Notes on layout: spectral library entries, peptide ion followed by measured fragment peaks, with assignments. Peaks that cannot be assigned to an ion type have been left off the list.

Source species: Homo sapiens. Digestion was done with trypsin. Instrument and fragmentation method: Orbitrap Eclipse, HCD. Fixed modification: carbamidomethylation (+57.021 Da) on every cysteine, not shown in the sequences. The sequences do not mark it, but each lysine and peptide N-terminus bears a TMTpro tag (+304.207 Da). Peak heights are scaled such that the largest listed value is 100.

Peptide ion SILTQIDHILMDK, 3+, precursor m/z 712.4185
(110.071, 100) immonium H
(1075.630, 97) b7
(618.414, 74) b3
(810.471, 72) y4
(505.330, 67) b2
(451.320, 56) y1
(697.387, 48) y3
(847.520, 43) b5
(606.849, 41) b8++
(566.347, 38) y2
(719.462, 37) b4
(392.246, 33) b1
(225.098, 25) internal DH-CO
(253.093, 22) internal DH
(305.214, 21) intact tag
(366.177, 20) internal IDH
(923.554, 19) y5
(960.604, 18) b6
(223.155, 17) internal HI-CO
(701.451, 16) b4-H2O
(230.113, 15) internal TQ
(829.509, 13) b5-H2O
(477.336, 11) a2
(251.150, 10) internal HI
(663.892, 8) b9++ 13C
(487.320, 8) b2-H2O
(819.525, 6) a5
(590.420, 6) a3
(212.103, 6) internal TQ-H2O
(663.392, 5) b9++
(719.933, 5) b10++
(479.261, 5) internal IDHI
(357.177, 5) internal QID
(1175.640, 5) y7
(343.198, 4) internal LTQ
(1060.613, 4) y6
(597.842, 4) b8-H2O++
(458.224, 4) internal TQID
(1212.687, 4) b8
Chance of being right: 99%

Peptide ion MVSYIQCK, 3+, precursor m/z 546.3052
(785.416, 100) b4
(622.353, 100) b3
(451.318, 93) y1
(611.348, 83) y2
(136.075, 72) immonium Y
(604.342, 67) b3-H2O
(535.321, 41) b2
(739.405, 40) y3
(767.405, 39) b4-H2O
(436.253, 35) b1
(722.380, 34) y3-NH3
(757.421, 32) a4
(898.499, 23) b5
(305.213, 16) intact tag
(306.178, 11) y2++
(408.258, 7) a1
(242.148, 7) internal IQ
(721.390, 6) y3-H2O
(370.207, 4) y3++
(297.665, 4) y2-NH3++
(594.358, 4) a3
(870.505, 3) a5
(507.327, 3) a2
Chance of being right: 99%

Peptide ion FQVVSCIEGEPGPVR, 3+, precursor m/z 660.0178
(525.314, 100) y5
(580.341, 98) b2
(679.409, 94) b3
(840.420, 53) y8
(711.378, 44) y7
(452.283, 36) b1
(1200.565, 28) y11
(778.477, 24) b4
(508.287, 23) y5-NH3
(175.119, 19) y1
(953.503, 15) y9
(651.416, 14) a3
(305.214, 11) intact tag
(847.499, 11) b5-H2O
(248.070, 10) internal SC
(865.510, 10) b5
(246.127, 10) internal CI-CO
(428.261, 10) y4
(1113.534, 9) y10
(263.161, 9) y5++
(354.214, 8) y3-NH3
(822.409, 7) y8-H2O
(1025.539, 7) b6
(1007.529, 7) b6-H2O
(351.203, 6) internal PGPV
(552.347, 6) a2
(120.081, 6) immonium F
(169.133, 5) internal PV-CO
(371.240, 5) y3
(155.081, 5) internal PG
(243.134, 5) internal IE
(411.235, 5) y4-NH3
(424.288, 4) a1
(654.357, 4) y6
(252.134, 4) internal PGP
(997.546, 4) a6
(197.128, 4) internal PV
(274.122, 3) internal CI
(300.155, 3) internal IEG
Chance of being right: 99%

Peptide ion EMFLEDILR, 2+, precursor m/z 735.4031
(401.286, 100) y3
(175.119, 77) y1
(712.365, 32) b3
(565.297, 23) b2
(516.314, 22) y4
(434.257, 21) b1
(120.081, 17) immonium F
(1069.518, 17) b6
(271.176, 14) y2-NH3
(305.214, 12) intact tag
(1036.548, 10) y8
(288.202, 9) y2
(825.445, 9) b4
(158.092, 7) y1-NH3
(758.437, 6) y6
(406.262, 6) a1
(358.160, 6) internal LED
(471.246, 6) internal LEDI
Chance of being right: 99%